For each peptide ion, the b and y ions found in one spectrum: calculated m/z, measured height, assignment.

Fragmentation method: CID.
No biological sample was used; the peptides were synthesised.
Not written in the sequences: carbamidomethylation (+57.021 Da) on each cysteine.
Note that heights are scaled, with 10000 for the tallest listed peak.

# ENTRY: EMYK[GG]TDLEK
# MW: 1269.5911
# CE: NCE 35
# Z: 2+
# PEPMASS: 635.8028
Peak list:
252.637 <100> [y4++] / 261.090 <700> [b2] / 276.155 <900> [y2] / 389.239 <2200> [y3] / 424.154 <1500> [b3] / 498.229 <100> [b7++] / 504.266 <3301> [y4] / 505.761 <10000> [y7++]
562.750 <200> [b8++] / 571.282 <1801> [y8++] / 605.314 <9502> [y5] / 666.292 <700> [b4] / 767.339 <300> [b5] / 847.452 <3201> [y6] / 882.366 <500> [b6] / 995.450 <500> [b7]
1010.515 <2500> [y7] / 1124.493 <1000> [b8]

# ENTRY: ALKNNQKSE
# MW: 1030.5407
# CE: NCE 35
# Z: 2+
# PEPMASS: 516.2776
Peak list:
185.128 <1957> [b2] / 235.092 <4565> [y2] / 303.148 <435> [y5++] / 313.223 <652> [b3] / 360.170 <652> [y6++] / 363.187 <2827> [y3] / 399.235 <2174> [b7++] / 424.217 <10000> [y7++]
427.266 <652> [b4] / 442.751 <7607> [b8++] / 480.759 <2610> [y8++] / 491.246 <1087> [y4] / 541.309 <435> [b5] / 605.289 <2391> [y5] / 669.368 <1305> [b6] / 719.332 <5000> [y6]
797.463 <5220> [b7] / 847.427 <3044> [y7]

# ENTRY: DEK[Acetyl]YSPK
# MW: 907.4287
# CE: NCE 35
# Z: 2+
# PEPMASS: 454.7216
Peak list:
147.113 <400> [y1] / 244.166 <2300> [y2] / 245.077 <3401> [b2] / 331.198 <5400> [y3] / 332.687 <1801> [y5++] / 333.142 <400> [b5++] / 381.669 <300> [b6++] / 397.208 <2900> [y6++]
415.182 <6602> [b3] / 494.261 <10000> [y4] / 578.246 <1600> [b4] / 664.366 <9502> [y5] / 665.278 <3799> [b5] / 762.330 <300> [b6]

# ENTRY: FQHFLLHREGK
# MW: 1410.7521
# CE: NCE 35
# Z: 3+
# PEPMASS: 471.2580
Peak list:
204.134 <300> [y2] / 276.134 <1000> [b2] / 313.672 <200> [y5++] / 370.214 <100> [y6++] / 413.193 <300> [b3] / 426.756 <200> [y7++] / 489.278 <200> [y4] / 500.290 <800> [y8++]
540.299 <100> [b8++] / 560.262 <1100> [b4] / 568.820 <10000> [y9++] / 604.820 <1200> [b9++] / 626.337 <300> [y5] / 632.849 <600> [y10++] / 673.346 <100> [b5] / 739.421 <200> [y6]
786.430 <100> [b6] / 852.505 <200> [y7]

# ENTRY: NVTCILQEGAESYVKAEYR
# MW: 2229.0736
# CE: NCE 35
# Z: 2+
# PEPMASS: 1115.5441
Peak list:
338.182 <1500> [y2] / 467.225 <1000> [y3] / 475.197 <300> [b4] / 538.262 <2600> [y4] / 572.785 <300> [y9++] / 588.281 <1000> [b5] / 636.815 <100> [y11++] / 666.357 <3899> [y5]
701.365 <1300> [b6] / 765.425 <2200> [y6] / 821.907 <900> [y14++] / 829.424 <700> [b7] / 846.917 <100> [b15++] / 878.449 <900> [y15++] / 928.489 <1899> [y7] / 958.466 <3601> [b8]
1008.988 <6201> [y17++] / 1015.521 <5098> [y8] / 1058.523 <800> [y18++] / 1086.525 <800> [b10] / 1144.563 <2700> [y9] / 1215.567 <2600> [b11] / 1272.622 <10000> [y11] / 1302.599 <400> [b12]
1401.664 <5200> [y12] / 1465.663 <200> [b13] / 1529.723 <3601> [y13] / 1564.731 <800> [b14] / 1642.807 <3301> [y14] / 1692.826 <200> [b15] / 1755.891 <600> [y15] / 1763.863 <700> [b16]
1892.906 <1100> [b17] / 1915.922 <200> [y16]